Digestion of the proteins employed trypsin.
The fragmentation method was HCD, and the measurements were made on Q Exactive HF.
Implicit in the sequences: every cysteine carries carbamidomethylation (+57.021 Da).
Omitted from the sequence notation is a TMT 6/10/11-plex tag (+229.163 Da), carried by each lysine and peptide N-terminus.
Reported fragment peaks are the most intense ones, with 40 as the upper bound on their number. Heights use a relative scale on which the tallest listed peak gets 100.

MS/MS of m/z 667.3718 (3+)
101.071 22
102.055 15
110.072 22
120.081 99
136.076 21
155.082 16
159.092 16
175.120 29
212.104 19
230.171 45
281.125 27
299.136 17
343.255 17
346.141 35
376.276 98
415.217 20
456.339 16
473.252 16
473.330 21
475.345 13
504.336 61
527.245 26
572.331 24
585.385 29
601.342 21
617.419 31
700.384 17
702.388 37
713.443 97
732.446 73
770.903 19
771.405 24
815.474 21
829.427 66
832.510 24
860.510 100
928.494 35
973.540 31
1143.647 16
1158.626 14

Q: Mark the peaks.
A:
- 175.120: y1 +R
- 601.342: y5
- 702.388: y6 +T
- 815.474: y7 +L
- 973.540: y9 +SA
- 473.252: b2 +EN
- 700.384: b4 +LN
- 829.427: b5 +E
- 928.494: b6 +V
- 415.217: internal EVVS
- 101.071: imm(Q)
- 102.055: imm(E)
- 230.171: cleaved tag

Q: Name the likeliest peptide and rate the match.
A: ENLNEVVSALTAQQVR
Assignment confidence: confident
Competing matches: n/a